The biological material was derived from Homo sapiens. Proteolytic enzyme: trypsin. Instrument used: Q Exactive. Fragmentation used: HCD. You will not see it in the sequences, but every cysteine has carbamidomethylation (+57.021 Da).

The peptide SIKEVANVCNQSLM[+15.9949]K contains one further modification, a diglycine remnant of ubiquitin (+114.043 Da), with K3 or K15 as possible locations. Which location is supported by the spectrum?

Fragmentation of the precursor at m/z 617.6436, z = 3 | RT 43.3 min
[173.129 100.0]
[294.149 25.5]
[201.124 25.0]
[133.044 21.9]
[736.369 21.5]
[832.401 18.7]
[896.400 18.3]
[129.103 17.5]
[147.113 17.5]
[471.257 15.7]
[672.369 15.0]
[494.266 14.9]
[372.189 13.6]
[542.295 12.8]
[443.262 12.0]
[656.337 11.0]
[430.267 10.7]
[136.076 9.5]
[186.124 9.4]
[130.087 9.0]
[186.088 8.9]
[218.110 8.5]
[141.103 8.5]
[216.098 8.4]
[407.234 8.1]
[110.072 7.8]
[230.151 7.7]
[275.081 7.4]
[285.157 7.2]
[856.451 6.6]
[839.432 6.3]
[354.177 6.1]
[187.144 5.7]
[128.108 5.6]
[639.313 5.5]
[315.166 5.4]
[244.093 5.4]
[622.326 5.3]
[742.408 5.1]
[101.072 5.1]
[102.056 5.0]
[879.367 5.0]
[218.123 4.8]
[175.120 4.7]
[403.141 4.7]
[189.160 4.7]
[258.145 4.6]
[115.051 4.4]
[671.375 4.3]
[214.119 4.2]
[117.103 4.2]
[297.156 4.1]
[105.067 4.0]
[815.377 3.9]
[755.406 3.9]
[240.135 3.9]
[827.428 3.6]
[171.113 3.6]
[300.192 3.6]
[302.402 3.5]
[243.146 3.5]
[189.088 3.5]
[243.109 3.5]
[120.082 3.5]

The site turns out to be K3: SIK[+114.0429]EVANVCNQSLM[+15.9949]K. Judged by y1 at 147.113, y2 at 294.149 and y7 at 896.400, the fit is to K3 and not to K15.

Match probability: 0.99
Assigned peaks: 101.072: imm Q; 102.056: imm E; 129.103: y1-H2O; 130.087: y1-NH3; 133.044: imm C(cam); 147.113: y1; 171.113: internal-VA; 173.129: a2; 186.088: internal-AN; 186.124: internal-NV-CO; 201.124: b2; 214.119: internal-NV; 216.098: internal-QS; 230.151: y2-CH4SO; 243.109: internal-NQ; 275.081: internal-CN; 285.157: internal-VAN; 294.149: y2; 354.177: internal-K[+114.0429]E-H2O; 372.189: internal-K[+114.0429]E; 403.141: internal-CNQ; 407.234: y3; 430.267: y4-CH4SO; 443.262: b3; 471.257: internal-K[+114.0429]EV; 494.266: y4; 542.295: internal-K[+114.0429]EVA; 622.326: y5; 671.375: b5; 672.369: y6-CH4SO; 736.369: y6; 742.408: b6; 832.401: y7-CH4SO; 839.432: b7-NH3; 856.451: b7; 879.367: y7-NH3; 896.400: y7